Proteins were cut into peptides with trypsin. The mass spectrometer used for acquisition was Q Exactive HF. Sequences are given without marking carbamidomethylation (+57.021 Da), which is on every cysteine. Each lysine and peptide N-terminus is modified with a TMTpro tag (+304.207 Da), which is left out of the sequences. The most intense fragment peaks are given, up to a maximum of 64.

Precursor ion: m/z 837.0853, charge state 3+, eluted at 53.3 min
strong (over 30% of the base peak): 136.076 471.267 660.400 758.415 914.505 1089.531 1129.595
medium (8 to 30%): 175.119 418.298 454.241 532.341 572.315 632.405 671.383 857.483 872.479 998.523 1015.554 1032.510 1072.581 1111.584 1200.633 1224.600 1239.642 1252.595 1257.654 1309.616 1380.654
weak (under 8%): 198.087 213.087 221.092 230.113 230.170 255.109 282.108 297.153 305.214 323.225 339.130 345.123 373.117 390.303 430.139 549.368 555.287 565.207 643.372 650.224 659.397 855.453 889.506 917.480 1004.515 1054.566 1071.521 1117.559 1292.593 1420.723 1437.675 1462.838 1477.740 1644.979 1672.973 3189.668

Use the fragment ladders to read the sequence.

The 3+ precursor ion, m/z 837.0853, has neutral mass 2508.234 Da.

From a start of water plus a proton (19.018), the y ions read from the C-terminal end:
y1 175.119: +156.101 = R
y(n) 471.267: +296.148 = a stretch of undetermined residues
y(n) 572.315: +101.048 = T
y(n) 671.383: +99.068 = V
y(n) 758.415: +87.032 = S
y(n) 857.483: +99.068 = V
y(n) 914.505: +57.022 = G
y(n) 1015.554: +101.049 = T
y(n) 1072.581: +57.027 = G
y(n) 1129.595: +57.014 = G
y(n) 1200.633: +71.038 = A
y(n) 1257.654: +57.021 = G
y(n) 1420.723: +163.069 = Y
y(n) 1477.740: +57.017 = G
Gap between the last y ion and the whole peptide (MH+): 1031.50 = a stretch of undetermined residues

b ions, from the N-terminus, starting at a proton (1.007):
b1 418.298: +417.291 = L/I with the terminal +304.21
b2 532.341: +114.043 = N
b3 660.400: +128.059 = Q
b5 872.479: +212.079 = a gap, perhaps D + P
b6 1032.510: +160.031 = C(+57.02)
b7 1089.531: +57.021 = G
b8 1252.595: +163.064 = Y
b9 1309.616: +57.021 = G
b10 1380.654: +71.038 = A
b11 1437.675: +57.021 = G

Partial sequence: LNQ{212.079}CGYGAGGTGVSVT{296.148}R. Read L as L or I.

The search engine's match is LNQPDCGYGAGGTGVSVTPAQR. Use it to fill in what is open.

212.079 Da is PD, whose residues add up to 212.080.
296.148 Da is PAQ, whose residues add up to 296.148.
The peptide's calculated mass is 2508.235 Da.

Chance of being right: 99%
Fragment annotation: y1 175.119; y4 471.267; y5 572.315; y6 671.383; y7 758.415; y8 857.483; y9 914.505; y10 1015.554; y11 1072.581; y12 1129.595; y13 1200.633; y14 1257.654; y15 1420.723; y16 1477.740; b1 418.298; b2 532.341; b3 660.400; b5 872.479; b6 1032.510; b7 1089.531; b8 1252.595; b9 1309.616; b10 1380.654; b11 1437.675; y4-NH3 454.241; y5-NH3 555.287; y10-NH3 998.523; y11-H2O 1054.566; y12-H2O 1111.584; y14-H2O 1239.642; b3-NH3 643.372; b5-NH3 855.453; b7-H2O 1071.521; b9-NH3 1292.593; a1 390.303; a3 632.405; a6 1004.515; a8 1224.600; PD internal 213.087; GY internal 221.092; PAQ internal 297.153; PDC internal 373.117; PDCG internal 430.139; PDCGYG internal 650.224; imm. Y 136.076; whole tag 305.214